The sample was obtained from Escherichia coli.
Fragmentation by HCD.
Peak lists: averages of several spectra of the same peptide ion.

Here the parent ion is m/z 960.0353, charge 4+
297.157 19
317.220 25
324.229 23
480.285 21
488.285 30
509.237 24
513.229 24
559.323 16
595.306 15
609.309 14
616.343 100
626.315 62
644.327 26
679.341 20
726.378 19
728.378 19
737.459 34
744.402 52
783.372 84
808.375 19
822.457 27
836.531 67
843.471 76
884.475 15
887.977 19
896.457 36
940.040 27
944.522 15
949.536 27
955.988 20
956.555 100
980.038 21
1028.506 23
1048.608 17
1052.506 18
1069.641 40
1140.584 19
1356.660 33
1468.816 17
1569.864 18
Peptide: GKIDPILVPDPAQVAEMLAPVLTGNDLILVQGAGNIGK (90%)
Molecular formula: C172H290N44O52S | Order not shown by the fragments: G1-L7, P9-D10, P11-E16, P20-L22, G24-L27, G34-N35, I36-K38
Assignments: {"317.220": "y3", "488.285": "y5", "559.323": "y6", "616.343": "y7", "744.402": "y8", "843.471": "y9", "956.555": "y10", "1069.641": "y11", "1468.816": "y15", "1569.864": "y16", "940.040": "y19^2", "737.459": "b7", "836.531": "b8", "1048.608": "b10", "822.457": "b16^2", "887.977": "b17^2", "944.522": "b18^2", "980.038": "b19^2", "297.157": "PAQ internal", "324.229": "PIL internal", "509.237": "PDPAQ internal"}